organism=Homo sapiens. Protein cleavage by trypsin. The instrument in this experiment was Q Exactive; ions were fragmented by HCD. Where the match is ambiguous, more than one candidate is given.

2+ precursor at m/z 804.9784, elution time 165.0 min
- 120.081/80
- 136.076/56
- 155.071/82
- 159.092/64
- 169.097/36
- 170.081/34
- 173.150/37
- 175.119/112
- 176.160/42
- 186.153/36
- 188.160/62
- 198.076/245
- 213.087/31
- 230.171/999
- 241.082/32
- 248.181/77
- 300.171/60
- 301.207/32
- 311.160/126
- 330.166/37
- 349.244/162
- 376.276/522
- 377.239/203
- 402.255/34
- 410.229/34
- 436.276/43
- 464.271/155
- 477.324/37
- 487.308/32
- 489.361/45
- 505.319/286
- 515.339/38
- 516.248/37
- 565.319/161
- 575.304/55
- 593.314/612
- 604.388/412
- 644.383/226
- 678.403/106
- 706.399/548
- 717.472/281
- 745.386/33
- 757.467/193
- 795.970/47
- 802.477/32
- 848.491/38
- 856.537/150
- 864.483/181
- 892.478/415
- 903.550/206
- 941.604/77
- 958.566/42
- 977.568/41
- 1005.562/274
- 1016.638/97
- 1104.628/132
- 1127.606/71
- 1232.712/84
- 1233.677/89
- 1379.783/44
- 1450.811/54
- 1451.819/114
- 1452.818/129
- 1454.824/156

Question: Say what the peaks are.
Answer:
120.081: imm F
159.092: imm W
230.171: intact tag
300.171: internal-LW
330.166: internal-SEL
349.244: a1
376.276: y1
377.239: b1
436.276: a2
464.271: b2
487.308: y2-18
505.319: y2
516.248: internal-SELW
565.319: a3
575.304: b3-18
593.314: b3
604.388: y3
678.403: a4
706.399: b4
717.472: y4
795.970: prec-18^2
864.483: a5
892.478: b5
903.550: y5
977.568: a6
1005.562: b6
1016.638: y6
1104.628: b7
1232.712: y8
1233.677: b8

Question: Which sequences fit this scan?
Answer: (tmt)-FSELWIVEK(tmt) (strong, 90%)

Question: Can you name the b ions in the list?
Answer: b1, b2, b3, b4, b5, b6, b7 and b8.